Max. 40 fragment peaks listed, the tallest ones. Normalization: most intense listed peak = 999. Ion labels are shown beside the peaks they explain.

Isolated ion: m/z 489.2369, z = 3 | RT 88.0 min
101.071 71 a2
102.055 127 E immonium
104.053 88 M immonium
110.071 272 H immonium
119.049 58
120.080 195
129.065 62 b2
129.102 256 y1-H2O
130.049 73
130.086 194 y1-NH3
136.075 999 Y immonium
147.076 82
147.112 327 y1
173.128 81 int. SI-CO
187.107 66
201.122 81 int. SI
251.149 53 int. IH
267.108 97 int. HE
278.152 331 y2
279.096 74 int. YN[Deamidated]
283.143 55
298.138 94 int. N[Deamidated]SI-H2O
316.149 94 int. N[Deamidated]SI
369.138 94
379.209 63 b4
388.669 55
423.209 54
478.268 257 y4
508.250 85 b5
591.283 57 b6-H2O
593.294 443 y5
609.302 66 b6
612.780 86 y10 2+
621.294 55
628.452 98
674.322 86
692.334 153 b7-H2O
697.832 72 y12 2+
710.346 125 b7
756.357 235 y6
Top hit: AGIHETTYN[Deamidated]SIMK
Est. probability: 99%
Cleavages seen: 11 of 12 | Neutral mass: 1464.689 Da

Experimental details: The sample analysed here came from Homo sapiens. Recorded for this sample: material: colorectal tissue, microdissected cells (FFPE); clinical group: normal mucosa. Fragmentation by HCD.